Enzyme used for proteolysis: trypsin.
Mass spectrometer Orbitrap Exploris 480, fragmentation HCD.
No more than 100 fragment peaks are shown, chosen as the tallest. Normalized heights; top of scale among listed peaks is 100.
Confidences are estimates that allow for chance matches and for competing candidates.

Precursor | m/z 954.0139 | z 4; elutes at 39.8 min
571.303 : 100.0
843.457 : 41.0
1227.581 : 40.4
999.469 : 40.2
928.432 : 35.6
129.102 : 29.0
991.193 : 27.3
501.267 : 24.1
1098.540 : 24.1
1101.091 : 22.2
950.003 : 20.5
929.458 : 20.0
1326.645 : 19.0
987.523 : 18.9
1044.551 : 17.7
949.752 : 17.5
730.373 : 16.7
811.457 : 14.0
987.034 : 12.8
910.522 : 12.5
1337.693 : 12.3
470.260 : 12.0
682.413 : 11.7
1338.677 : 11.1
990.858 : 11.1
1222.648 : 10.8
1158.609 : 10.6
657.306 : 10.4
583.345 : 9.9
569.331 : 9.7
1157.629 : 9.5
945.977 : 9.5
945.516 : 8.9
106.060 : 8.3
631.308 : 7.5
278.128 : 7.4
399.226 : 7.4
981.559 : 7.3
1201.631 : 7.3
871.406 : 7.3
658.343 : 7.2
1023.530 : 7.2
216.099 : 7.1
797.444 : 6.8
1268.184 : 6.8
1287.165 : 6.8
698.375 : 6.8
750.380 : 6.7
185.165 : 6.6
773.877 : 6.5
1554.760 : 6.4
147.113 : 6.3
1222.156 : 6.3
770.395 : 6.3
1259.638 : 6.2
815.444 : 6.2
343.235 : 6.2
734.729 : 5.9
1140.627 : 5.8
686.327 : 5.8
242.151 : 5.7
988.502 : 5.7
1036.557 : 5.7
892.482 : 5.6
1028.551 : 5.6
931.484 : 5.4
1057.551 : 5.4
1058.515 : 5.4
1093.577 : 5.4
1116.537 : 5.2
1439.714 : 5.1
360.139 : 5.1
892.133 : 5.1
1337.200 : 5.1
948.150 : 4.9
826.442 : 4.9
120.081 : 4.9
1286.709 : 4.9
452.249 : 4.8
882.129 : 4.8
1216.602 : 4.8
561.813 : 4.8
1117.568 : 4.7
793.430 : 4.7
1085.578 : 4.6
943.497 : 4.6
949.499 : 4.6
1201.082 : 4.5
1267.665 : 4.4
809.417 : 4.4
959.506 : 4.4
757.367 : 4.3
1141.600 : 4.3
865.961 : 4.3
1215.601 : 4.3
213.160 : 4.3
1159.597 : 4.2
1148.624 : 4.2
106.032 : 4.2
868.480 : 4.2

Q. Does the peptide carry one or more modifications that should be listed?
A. No, none.

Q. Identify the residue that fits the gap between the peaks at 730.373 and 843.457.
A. The observed gap, 113.084, agrees with the residue mass of leucine or isoleucine (L/I), 113.084.

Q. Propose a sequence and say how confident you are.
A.
1. NTTDKAVIPTVTEEILDGGKIVASTTTKGEEIPAGEK | probable

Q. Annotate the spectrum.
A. 129.102 (y1-H2O), 147.113 (y1), 216.099 (b2), 360.139 (int(TEE)), 399.226 (int(PTVT)), 501.267 (y5), 561.813 (b11-H2O++), 631.308 (b6), 657.306 (int(PTVTEE)), 730.373 (b7), 750.380 (b14++), 809.417 (y16++), 826.442 (b8-NH3), 843.457 (b8), 865.961 (y17++), 929.458 (y9), 949.499 (b18++), 949.752 (precursor-NH3++++), 950.003 (y19-NH3++), 987.034 (y20++), 990.858 (y29+++), 991.193 (y29+++ iso1), 1028.551 (y30+++), 1044.551 (y21++), 1057.551 (y10), 1101.091 (y22++), 1140.627 (b11), 1148.624 (y23-H2O++), 1157.629 (y23++), 1158.609 (y11), 1222.156 (y24++), 1222.648 (y24++ iso1), 1259.638 (y12), 1337.200 (y26++), 1337.693 (y26++ iso1)
Likely co-fragmented peptide: ALGLDLVEVAGNADPPVCR/2 at m/z 955.00, with 242.151 (b3), 278.128 (y2), 470.260 (b5), 571.303 (y5), 583.345 (b6), 682.413 (b7), 686.327 (y6), 757.367 (y7), 811.457 (b8), 871.406 (y8), 910.522 (b9), 928.432 (y9), 981.559 (b10), 999.469 (y10), 1098.540 (y11), 1227.581 (y12), 1326.645 (y13), 1554.760 (y15)